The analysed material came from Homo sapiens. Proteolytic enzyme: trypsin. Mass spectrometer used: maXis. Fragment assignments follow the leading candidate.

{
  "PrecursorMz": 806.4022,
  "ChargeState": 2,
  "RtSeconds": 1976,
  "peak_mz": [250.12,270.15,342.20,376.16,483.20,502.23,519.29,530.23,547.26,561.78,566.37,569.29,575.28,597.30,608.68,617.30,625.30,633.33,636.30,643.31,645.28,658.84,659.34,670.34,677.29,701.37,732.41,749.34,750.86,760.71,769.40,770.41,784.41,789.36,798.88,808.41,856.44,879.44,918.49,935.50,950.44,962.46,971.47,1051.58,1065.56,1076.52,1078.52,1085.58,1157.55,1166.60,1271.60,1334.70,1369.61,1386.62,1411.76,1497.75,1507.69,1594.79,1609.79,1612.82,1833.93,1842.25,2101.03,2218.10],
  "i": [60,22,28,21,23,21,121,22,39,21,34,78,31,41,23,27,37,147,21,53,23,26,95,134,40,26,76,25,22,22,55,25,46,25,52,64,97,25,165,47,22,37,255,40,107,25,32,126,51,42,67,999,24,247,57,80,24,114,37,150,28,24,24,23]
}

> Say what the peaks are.
519.29 y4, 633.33 y5 +N, 732.41 y6 +V, 918.49 y7 +W, 1065.56 y8 +F, 1166.60 y9 +T, 1334.70 y11 +PA, 1497.75 y12 +Y, 547.26 b5, 575.28 y9-17^2+, 658.84 y11-18^2+, 659.34 y11-17^2+, 530.23 b5-17, 677.29 b6-17, 962.46 b8-17, 250.12 a2, 270.15 internal-PAT

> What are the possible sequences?
NYPATFWVNPQFK
Match confidence: 0.99
Looks chimeric with: LLDNWDSVTSTFSK, 2+, precursor 806.90. Ions: 342.20 b3, 569.29 y5, 670.34 y6, 856.44 y8, 971.47 y9, 1157.55 y10, 1271.60 y11, 1386.62 y12